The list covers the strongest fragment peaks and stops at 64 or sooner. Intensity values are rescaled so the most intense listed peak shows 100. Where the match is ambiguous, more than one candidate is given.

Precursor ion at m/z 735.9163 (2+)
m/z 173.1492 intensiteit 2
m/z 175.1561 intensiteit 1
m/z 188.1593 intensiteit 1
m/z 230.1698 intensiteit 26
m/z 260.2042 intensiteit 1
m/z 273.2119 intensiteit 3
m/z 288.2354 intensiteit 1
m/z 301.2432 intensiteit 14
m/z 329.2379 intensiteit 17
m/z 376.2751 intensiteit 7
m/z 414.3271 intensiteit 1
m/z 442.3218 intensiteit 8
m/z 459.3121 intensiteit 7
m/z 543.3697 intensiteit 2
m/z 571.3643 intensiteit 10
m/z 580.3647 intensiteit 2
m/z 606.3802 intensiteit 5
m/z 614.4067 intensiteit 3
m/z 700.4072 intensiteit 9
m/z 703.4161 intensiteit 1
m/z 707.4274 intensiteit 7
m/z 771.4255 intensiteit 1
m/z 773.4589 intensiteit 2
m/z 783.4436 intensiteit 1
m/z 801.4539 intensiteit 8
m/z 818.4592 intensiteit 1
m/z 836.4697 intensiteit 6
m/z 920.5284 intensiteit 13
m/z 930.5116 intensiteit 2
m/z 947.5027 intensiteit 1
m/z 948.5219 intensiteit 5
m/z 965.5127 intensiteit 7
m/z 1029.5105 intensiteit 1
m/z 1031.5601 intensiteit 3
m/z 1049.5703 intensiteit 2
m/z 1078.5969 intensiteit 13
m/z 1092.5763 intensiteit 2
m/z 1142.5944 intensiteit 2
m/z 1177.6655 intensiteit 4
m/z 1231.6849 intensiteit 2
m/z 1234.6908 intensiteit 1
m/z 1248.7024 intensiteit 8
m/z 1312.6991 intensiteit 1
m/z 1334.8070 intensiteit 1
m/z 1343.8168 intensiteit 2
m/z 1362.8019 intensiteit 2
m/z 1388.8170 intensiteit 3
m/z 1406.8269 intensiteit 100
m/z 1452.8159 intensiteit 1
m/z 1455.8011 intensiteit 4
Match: [+229.1629]-VLEETFM[+15.9949]K[+229.1629]
Assignment confidence: 0.99
Chemical formula: C61[13C]8H113N11[15N]2O19S
Calculated mass: 1469.8205 Da
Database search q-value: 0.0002
From protein: ATP-dependent DNA helicase PcrA (pcrA, P64318)
Residues: 361-368
Protein's organism: Staphylococcus aureus
Precursor neutral mass: 1469.818 Da
Peak labels: 230.1698 intact tag; 329.2379 b1; 301.2432 a1; 1078.5969 y7-CH4SO; 920.5284 a6; 571.3643 b3; 700.4072 b4; 442.3218 b2; 801.4539 b5; 965.5127 y6-CH4SO; 376.2751 y1; 459.3121 y2-CH4SO; 707.4274 y4-CH4SO; 836.4697 y5-CH4SO; 606.3802 y3-CH4SO; 948.5219 b6; 1031.5601 b7-CH4SO; 543.3697 a3; 773.4589 a5; 1142.5944 y7; 930.5116 b6-H2O; 783.4436 b5-H2O; 414.3271 a2; 771.4255 y4; 1029.5105 y6

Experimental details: Organism(s): Staphylococcus aureus. Recorded for this sample: tmt mix: ticagrelor doses and temperatures (2D thermal proteome profiling). The digesting enzyme was trypsin. Spectra were acquired on Q Exactive.